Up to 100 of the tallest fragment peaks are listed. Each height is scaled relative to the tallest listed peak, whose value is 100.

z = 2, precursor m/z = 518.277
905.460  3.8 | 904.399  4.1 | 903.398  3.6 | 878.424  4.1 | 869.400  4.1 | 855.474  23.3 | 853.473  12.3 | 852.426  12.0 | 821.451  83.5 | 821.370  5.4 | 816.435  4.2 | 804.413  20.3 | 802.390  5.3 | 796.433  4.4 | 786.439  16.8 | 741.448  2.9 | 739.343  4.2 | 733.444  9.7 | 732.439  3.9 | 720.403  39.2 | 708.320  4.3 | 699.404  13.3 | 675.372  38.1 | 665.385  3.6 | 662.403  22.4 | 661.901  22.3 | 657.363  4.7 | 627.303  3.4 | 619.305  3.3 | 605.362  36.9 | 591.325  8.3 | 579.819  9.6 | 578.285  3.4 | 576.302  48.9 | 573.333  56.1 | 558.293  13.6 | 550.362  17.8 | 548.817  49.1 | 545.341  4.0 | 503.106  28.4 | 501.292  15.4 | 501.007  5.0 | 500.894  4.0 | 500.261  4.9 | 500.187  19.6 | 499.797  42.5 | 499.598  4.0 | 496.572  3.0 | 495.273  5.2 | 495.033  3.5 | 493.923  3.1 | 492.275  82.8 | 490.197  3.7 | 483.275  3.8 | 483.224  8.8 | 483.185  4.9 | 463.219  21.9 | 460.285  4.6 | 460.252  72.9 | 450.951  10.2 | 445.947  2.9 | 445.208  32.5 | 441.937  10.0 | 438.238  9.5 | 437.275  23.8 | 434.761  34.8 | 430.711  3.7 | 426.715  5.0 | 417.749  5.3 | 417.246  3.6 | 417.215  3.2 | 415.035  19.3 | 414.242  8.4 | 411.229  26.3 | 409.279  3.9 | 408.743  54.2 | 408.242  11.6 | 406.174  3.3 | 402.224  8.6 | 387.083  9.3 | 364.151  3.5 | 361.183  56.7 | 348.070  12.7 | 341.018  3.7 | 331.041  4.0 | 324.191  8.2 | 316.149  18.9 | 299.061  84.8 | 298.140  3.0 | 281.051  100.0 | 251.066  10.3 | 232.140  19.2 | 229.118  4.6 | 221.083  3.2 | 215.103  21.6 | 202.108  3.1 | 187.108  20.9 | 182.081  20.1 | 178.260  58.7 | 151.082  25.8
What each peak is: 232.140: y2, 361.183: y3, 460.252: y4, 573.333: y5, 720.403: y6, 821.451: y7, 411.229: y7 2+, 215.103: b2, 316.149: b3, 463.219: b4, 576.302: b5, 675.372: b6, 804.413: b7, 402.224: y7-H2O 2+, 298.140: b3-H2O, 445.208: b4-H2O, 558.293: b5-H2O, 657.363: b6-H2O, 187.108: a2
Peptide call: DVTFLVEGR
Confidence: 99%
Modified residues: none
Matched intensity: 35%
Backbone bonds with an ion: 6 of 8
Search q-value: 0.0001
Protein match: Ankyrin repeat- and BTB/POZ domain-containing protein 3 (ABTB3, A6QL63)
Residues: 924-932
Organism: Homo sapiens
Neutral mass: 1034.539 Da
Order taken from the database: D1-V2, G8-R9

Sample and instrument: Material from Homo sapiens was analysed. Sample conditions: material: brain tumor tissue; clinical group: medulloblastoma; extract: HLA class I immunoprecipitation (W6/32). The workflow contained no protease digestion step. The fragmentation method was CID, and the measurements were made on Orbitrap Fusion Lumos.